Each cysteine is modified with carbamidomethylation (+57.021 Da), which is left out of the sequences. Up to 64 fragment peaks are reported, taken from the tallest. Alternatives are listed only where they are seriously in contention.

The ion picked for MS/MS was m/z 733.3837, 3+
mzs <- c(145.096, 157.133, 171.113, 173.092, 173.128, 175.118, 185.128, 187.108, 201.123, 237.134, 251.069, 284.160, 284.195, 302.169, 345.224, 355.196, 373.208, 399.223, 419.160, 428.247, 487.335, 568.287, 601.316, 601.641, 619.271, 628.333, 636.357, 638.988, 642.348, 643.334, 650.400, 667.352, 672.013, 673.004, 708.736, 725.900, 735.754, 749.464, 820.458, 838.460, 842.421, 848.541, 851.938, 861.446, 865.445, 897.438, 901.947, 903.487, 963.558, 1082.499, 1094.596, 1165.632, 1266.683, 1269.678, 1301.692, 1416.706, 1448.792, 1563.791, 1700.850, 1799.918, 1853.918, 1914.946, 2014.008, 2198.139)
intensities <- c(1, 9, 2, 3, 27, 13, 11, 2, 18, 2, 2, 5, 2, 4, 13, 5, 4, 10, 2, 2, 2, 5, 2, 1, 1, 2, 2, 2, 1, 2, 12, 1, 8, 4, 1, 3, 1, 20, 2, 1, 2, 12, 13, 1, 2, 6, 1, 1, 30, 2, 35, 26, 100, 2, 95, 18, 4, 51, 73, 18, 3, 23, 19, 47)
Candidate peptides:
1. AIVDVHFDPTTAFRAPDVAR, probability 99%
PTMs: none
Monoisotopic mass: 2197.1280 Da
Explained intensity: 55%
Cleavages seen: 10 of 19
Source protein: Agrin (AGRN, O00468)
Species: Homo sapiens
Neutral mass: 2197.129 Da
Order not shown by the fragments: A1-I2, P9-R14, A15-D17, V18-A19
Peak identities:
m/z 1301.69: y12
m/z 1700.85: y15
m/z 1563.79: y14
m/z 2198.14: precursor
m/z 1914.95: y17
m/z 2014.01: y18
m/z 1799.92: y16
m/z 1416.71: y13
m/z 345.22: y3
m/z 175.12: y1
m/z 185.13: b2
m/z 399.22: b4
m/z 157.13: a2
m/z 672.01: y18^3
m/z 897.44: b8
m/z 173.09: int TA
m/z 1853.92: b17
m/z 628.33: y6
m/z 237.13: int VH
m/z 638.99: y17^3
m/z 842.42: y15-17^2
m/z 171.11: int VA
m/z 284.20: b3
m/z 145.10: int TA-28
m/z 642.35: y12-18^2
m/z 861.45: b16-17^2

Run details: Species: Homo sapiens. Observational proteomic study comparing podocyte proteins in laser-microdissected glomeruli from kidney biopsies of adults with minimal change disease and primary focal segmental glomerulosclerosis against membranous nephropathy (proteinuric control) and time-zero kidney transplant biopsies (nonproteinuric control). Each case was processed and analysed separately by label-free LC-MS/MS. Proteins were digested with trypsin. Data acquired on Q Exactive.